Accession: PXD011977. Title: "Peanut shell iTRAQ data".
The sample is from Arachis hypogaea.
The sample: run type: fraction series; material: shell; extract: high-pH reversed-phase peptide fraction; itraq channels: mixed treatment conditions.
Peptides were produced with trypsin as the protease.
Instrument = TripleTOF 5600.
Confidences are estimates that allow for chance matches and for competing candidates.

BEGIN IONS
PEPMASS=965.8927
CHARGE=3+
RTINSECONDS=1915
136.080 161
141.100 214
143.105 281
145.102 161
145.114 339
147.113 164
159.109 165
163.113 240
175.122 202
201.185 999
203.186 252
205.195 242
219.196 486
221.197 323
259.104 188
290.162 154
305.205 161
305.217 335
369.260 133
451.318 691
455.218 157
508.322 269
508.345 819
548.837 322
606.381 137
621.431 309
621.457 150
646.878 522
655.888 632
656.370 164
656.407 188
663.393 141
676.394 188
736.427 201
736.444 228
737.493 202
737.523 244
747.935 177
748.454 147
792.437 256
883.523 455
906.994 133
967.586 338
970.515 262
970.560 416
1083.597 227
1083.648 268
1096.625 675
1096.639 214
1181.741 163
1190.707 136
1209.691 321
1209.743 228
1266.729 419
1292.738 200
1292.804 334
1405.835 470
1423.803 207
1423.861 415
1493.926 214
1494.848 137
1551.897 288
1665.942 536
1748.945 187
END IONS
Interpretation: (itraq8)-K(itraq8)TEEITLAGNM(ox)LSFDIGK(itraq8)
Probability: 99%
Modifications: an iTRAQ 8-plex tag on the N-terminus, an iTRAQ 8-plex tag on K1, oxidation on M11 and an iTRAQ 8-plex tag on K18
Molecular formula: C107[13C]21H215N30[15N]3O39S
Explained intensity: 42%
Annotation: 508.345 y2 | 451.318 y1 | 655.888 b6++ | 1665.942 b10 | 646.878 b6-H2O++ | 1405.835 b7-H2O | 883.523 y5 | 970.560 y6 | 1423.861 b7 | 967.586 b3 | 548.837 b4++ | 621.431 y3 | 1551.897 b9 | 1083.648 y7 | 737.523 b1 | 736.444 y4 | 1209.743 b5 | 1096.639 b4 | 1181.741 a5 | 369.260 b1++ | 906.994 b11++